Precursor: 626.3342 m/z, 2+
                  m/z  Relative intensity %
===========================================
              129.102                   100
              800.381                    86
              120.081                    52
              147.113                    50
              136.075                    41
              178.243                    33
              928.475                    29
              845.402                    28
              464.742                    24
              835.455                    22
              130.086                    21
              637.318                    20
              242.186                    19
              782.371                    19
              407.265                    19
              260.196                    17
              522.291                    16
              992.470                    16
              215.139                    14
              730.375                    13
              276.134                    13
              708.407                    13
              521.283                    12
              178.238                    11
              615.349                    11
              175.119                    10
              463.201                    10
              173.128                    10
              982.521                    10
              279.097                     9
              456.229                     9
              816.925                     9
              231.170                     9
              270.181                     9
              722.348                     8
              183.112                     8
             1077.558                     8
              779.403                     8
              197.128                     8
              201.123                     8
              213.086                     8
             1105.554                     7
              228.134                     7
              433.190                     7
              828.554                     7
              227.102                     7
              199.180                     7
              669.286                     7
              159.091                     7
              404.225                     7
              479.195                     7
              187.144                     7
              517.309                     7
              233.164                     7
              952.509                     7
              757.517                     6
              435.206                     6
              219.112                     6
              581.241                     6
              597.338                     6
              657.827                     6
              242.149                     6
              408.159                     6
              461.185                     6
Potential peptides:
- [Gln->pyro-Glu]-QVLKYDDFLK | 99%
Molecular formula: C60H90N12O17 | Theoretical neutral mass: 1250.6547 Da | Precursor mass error: -0.7 ppm | Bonds covered: 8 of 9 | Source protein: Rho GTPase-activating protein 1 (ARHGAP1, Q07960) | Residues: 209-218 | Protein's organism: Homo sapiens | Observed mass: 1250.654 Da | Stretches of unproven order: Q1-V2
Interpreted peaks:
  147.113 y1
  260.196 y2
  407.265 y3
  522.291 y4
  637.318 y5
  800.381 y6
  928.475 y7
  464.742 y7^2
  521.283 y8^2
  615.349 b5
  730.375 b6
  845.402 b7
  992.470 b8
  1105.554 b9
  129.102 y1-18
  130.086 y1-17
  242.186 y2-18
  782.371 y6-18
  456.229 y7-17^2
  597.338 b5-18
  183.112 a2
  1077.558 a9
  279.097 int YD
  120.081 immonium F
  136.075 immonium Y

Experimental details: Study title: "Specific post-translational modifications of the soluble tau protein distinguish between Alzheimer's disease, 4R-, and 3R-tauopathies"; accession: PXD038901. Source organism: Homo sapiens. Sample details: material: post mortem brain cortex. Cleaved with trypsin. Setup: Orbitrap Fusion Lumos, HCD.